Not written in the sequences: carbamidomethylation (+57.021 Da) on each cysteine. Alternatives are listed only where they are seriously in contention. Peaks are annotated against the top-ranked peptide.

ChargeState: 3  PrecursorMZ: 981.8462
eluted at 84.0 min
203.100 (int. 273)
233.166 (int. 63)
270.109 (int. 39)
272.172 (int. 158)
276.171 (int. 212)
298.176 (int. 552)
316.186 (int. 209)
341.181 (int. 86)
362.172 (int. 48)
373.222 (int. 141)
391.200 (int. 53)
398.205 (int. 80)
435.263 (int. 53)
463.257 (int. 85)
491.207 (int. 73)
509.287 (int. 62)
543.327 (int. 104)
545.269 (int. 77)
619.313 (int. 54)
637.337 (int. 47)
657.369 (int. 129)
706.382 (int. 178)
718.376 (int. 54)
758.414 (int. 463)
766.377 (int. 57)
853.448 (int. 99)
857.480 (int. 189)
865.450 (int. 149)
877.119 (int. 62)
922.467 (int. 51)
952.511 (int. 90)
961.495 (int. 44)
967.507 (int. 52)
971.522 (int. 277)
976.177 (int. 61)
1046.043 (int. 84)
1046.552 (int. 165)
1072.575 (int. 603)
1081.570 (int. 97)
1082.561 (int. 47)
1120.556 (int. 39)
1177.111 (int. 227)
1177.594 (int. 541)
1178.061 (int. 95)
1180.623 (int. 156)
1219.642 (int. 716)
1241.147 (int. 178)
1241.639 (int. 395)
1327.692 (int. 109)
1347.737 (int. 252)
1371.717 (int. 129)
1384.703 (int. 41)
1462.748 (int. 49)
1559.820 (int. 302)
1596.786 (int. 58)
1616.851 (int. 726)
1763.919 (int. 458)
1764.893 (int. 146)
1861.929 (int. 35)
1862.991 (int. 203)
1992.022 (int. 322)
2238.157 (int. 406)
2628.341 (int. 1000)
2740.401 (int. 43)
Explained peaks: 272.172 [y2+ +PR], 373.222 [y3+ +T], 543.327 [y5+ +GI], 657.369 [y6+ +N], 758.414 [y7+ +T], 857.480 [y8+ +V], 971.522 [y9+ +N], 1072.575 [y10+ +T], 1219.642 [y11+ +F], 1347.737 [y12+ +K], 1462.748 [y13+ +D], 1559.820 [y14+ +P], 1616.851 [y15+ +G], 1763.919 [y16+ +F], 1862.991 [y17+ +V], 1992.022 [y18+ +E], 1046.043 [y19++ +V], 2238.157 [y20+ +F], 1177.111 [y21++ +D], 1241.147 [y22++ +K], 2628.341 [y23+ +F], 203.100 [b2+ +TT], 316.186 [b3+ +I], 463.257 [b4+ +F], 706.382 [b6+ +KD], 853.448 [b7+ +F], 952.511 [b8+ +V], 1081.570 [b9+ +E], 1180.623 [b10+ +V], 1327.692 [b11+ +F], 1384.703 [b12+ +G], 1596.786 [b14+ +PD], 298.176 [b3-H2O+], 435.263 [a4+], 976.177 [prec-NH3+++], 270.109 [int(GPD)], 276.171 [int(FK)], 341.181 [int(PDK)], 362.172 [int(DFV)], 391.200 [int(FKD)], 398.205 [int(GPDK)], 1046.552 [y19++ isotope], 1241.639 [y22++ isotope]
Matches:
  TTIFKDFVEVFGPDKFTNVTNGITPR	0.99
Elemental formula: C136H207N33O40; Calculated mass: 2942.5178 Da; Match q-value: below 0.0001; Protein's organism: Sordaria macrospora; Observed mass: 2942.517 Da; Order not fixed by the main ion series: G22-I23, P25-R26

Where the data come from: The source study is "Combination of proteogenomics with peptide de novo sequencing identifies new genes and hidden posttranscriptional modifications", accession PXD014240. Source species: Sordaria macrospora. Recorded for this sample: strain: R19027 (wild type); genotype: wild type; genome: PRJNA391581; material: mycelium; time: 7 days; medium: BMM liquid medium; method: trypsin digestion, pH 8. Protease: trypsin.